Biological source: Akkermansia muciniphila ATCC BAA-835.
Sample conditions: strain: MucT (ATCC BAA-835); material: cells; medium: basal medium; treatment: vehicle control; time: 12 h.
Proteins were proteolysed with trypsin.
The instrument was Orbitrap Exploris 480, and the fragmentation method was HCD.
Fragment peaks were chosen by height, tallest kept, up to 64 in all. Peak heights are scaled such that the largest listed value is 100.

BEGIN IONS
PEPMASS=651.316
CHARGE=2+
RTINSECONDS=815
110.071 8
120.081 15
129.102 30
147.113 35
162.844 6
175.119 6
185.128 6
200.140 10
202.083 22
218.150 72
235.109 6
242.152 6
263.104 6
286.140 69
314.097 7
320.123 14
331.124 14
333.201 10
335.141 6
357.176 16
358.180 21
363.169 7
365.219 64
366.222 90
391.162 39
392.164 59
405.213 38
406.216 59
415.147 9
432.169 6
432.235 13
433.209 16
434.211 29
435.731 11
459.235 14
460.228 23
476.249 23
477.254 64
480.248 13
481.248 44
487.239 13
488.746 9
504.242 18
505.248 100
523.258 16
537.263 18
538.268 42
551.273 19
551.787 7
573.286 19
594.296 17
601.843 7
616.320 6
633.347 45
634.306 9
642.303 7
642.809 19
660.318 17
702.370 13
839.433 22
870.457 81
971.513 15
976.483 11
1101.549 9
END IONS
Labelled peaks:
147.113 → y1
573.286 → y5
660.318 → y6
870.457 → y8
435.731 → y8²⁺
971.513 → y9
202.083 → b2
331.124 → b3
432.169 → b4
642.303 → b6
129.102 → y1-H2O
477.254 → y9-H2O²⁺
314.097 → b3-NH3
415.147 → b4-NH3
ID: SNETPLSPEAEK
Estimated probability: 95%
Chemical formula: C54H88N14O23
Theoretical neutral mass: 1300.6147 Da
Intensity explained: 22%
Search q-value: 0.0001
From protein: Protein RecA (recA, B2UPW5)
Protein positions: 2-13